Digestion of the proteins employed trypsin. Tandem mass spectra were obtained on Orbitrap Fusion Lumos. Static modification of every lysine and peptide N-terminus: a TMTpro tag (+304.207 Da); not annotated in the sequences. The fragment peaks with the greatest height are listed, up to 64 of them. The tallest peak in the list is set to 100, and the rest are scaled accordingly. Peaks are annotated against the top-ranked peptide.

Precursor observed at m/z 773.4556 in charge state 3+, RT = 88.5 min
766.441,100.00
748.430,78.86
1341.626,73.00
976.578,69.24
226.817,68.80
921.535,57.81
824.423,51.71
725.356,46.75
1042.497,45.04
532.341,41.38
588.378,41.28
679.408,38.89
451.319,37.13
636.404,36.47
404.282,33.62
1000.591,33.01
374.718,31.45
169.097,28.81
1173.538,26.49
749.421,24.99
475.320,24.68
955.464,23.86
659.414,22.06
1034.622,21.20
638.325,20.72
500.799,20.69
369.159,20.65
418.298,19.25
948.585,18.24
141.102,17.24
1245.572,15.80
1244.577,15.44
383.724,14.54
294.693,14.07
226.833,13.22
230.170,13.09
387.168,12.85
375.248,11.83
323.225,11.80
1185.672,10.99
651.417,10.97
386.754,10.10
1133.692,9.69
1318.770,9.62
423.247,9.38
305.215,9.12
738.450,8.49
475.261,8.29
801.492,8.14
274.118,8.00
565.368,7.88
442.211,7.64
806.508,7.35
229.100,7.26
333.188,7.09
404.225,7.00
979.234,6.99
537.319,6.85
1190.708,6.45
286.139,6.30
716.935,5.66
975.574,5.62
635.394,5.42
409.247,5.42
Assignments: y1 +K 451.319, y2 +H 588.378, y2^2+ 294.693, y3 +A 659.414, y4^2+ +L 386.754, y6 +PM 1000.591, y6^2+ 500.799, y8 +GQ 1185.672, b1 +I 418.298, b2 +F 565.368, b3 +A 636.404, b5 +IG 806.508, b6 +D 921.535, b7 +I 1034.622, b8 +V 1133.692, b9 +G 1190.708, b10 +Q 1318.770, int IGD 286.139, tag ion 305.215
Sequences that fit: {"IFAIGDIVGQPMLAHK": "very strong"}
Modified residues: only the fixed ones
Calculated mass: 2317.3477 Da
Error: -1.2 ppm
Bonds covered: 13 of 15
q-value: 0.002
Residues whose order the peaks leave open: I4-G5, P11-M12